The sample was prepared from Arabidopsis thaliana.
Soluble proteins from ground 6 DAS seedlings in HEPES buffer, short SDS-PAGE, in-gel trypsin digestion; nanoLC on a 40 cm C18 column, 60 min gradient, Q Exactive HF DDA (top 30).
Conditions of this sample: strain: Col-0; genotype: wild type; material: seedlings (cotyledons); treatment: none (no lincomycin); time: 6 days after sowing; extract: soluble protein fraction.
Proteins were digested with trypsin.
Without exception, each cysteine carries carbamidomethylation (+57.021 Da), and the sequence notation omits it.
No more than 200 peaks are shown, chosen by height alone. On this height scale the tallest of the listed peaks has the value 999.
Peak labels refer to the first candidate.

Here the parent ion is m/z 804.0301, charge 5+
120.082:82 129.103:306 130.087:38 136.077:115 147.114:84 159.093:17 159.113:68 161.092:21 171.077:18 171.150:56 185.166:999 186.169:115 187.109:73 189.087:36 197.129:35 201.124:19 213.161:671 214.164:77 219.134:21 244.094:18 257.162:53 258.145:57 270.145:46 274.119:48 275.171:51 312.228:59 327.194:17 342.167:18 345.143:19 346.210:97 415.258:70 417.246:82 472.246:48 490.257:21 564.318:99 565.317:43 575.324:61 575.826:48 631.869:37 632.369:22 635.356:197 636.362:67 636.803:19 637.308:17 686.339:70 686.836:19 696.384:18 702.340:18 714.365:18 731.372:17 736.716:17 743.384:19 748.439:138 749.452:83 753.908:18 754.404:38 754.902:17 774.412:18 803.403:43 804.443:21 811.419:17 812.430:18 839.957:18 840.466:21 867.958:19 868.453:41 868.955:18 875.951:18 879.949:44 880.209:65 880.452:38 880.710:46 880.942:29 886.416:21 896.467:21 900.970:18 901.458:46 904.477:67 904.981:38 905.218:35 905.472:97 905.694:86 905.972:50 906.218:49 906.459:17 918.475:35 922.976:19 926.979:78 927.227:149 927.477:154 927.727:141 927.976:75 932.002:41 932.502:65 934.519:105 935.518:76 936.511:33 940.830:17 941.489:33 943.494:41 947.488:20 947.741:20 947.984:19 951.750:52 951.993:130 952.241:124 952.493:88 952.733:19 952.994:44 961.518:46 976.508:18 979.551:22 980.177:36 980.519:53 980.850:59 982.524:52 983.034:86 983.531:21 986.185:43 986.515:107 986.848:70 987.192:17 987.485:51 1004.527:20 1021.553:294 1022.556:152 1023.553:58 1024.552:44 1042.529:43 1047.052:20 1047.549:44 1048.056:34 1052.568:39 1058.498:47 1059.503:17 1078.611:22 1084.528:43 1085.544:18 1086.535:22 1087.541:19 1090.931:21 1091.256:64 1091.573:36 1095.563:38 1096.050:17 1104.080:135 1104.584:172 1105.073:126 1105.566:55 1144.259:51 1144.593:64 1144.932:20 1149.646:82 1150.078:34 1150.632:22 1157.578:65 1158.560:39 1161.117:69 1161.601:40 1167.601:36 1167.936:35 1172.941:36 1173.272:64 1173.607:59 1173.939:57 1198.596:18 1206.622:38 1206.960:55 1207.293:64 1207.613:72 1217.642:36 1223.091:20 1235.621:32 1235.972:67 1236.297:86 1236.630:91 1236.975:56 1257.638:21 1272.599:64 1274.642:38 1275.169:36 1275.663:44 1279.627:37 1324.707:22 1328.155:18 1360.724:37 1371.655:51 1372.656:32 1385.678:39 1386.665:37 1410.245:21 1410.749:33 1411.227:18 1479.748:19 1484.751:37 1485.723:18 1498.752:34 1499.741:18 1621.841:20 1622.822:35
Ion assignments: 147.11 y1 | 275.17 y2 | 346.21 y3 | 417.25 y4 | 564.32 y5 | 635.36 y6 | 748.44 y7 | 934.52 y8 | 1021.55 y9 | 1149.65 y10 | 575.32 y10++ | 631.87 y11++ | 696.38 y12++ | 753.91 y13++ | 1621.84 y14 | 811.42 y14++ | 867.96 y15++ | 932.00 y16++ | 982.52 y17++ | 1047.05 y18++ | 1104.08 y19++ | 1410.25 y25++ | 986.19 y26+++ | 1172.94 y31+++ | 1206.62 y32+++ | 1235.62 y33+++ | 213.16 b2 | 312.23 b3 | 947.49 b9 | 129.10 y1-H2O | 130.09 y1-NH3 | 257.16 y2-H2O | 258.15 y2-NH3 | 1004.53 y9-NH3 | 1095.56 y19-NH3++ | 839.96 b16-H2O++ | 185.17 a2 | 159.11 int. VS-CO | 161.09 int. ST-CO | 171.08 int. ST-H2O | 187.11 int. VS | 189.09 int. ST | 201.12 int. SL | 244.09 int. NE | 274.12 int. SW | 345.14 int. NET | 120.08 immonium F | 159.09 immonium W | 186.17 a2 iso1 | 214.16 b2 iso1 | 565.32 y5 iso1 | 575.83 y10++ iso1 | 632.37 y11++ iso1 | 636.36 y6 iso1 | 840.47 b16-H2O++ iso1 | 932.50 y16++ iso1 | 935.52 y8 iso1 | 983.03 y17++ iso1 | 983.53 y17++ iso2 | 986.52 y26+++ iso1 | 986.85 y26+++ iso2 | 1022.56 y9 iso1 | 1023.55 y9 iso2 | 1024.55 y9 iso3 | 1047.55 y18++ iso1 | 1048.06 y18++ iso2 | 1104.58 y19++ iso1 | 1173.27 y31+++ iso1 | 1173.61 y31+++ iso2 | 1173.94 y31+++ iso3 | 1206.96 y32+++ iso1 | 1207.29 y32+++ iso2 | 1410.75 y25++ iso1
Sequence: LVVSTSCSLLHTAVDLINETKLDDEIKSWLAFAAQK (99%)
PTMs: only the fixed ones | Elemental formula: C179H291N45O57S | Error: +4.1 ppm | Bond coverage: 26 of 35 | From protein: 5-methyltetrahydropteroyltriglutamate--homocysteine methyltransferase 1 (MS1, O50008) | Location: 322-357 | Neutral mass: 4015.114 Da | Order not shown by the fragments: L1-V2, S6-L9, T12-I17